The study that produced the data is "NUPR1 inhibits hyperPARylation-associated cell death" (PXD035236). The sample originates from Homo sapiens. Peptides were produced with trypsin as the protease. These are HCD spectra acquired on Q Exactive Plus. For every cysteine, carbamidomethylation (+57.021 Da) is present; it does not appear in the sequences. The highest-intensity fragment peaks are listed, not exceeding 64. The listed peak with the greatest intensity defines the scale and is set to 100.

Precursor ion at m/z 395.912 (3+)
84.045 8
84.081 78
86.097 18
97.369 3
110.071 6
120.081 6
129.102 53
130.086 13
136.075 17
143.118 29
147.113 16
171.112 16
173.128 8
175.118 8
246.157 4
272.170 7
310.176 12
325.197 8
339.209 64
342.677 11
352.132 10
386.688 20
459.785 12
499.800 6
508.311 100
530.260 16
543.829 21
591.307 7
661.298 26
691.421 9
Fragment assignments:
84.08	imm. K-NH3
143.12	a2
171.11	b2
175.12	y1
272.17	y2
325.20	internal PAR
339.21	y9(3+)
459.79	y8(2+)
499.80	y9-NH3(2+)
508.31	y9(2+)
543.83	y10(2+)
691.42	y6
Shortlist:
1. VAPARPPPKPR, probability 99%
Modified residues: none
Calculated mass: 1184.7142 Da
Backbone bonds with an ion: 6 of 10
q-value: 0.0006
Protein match: Neurabin-2 (PPP1R9B, Q96SB3)
Protein positions: 283-293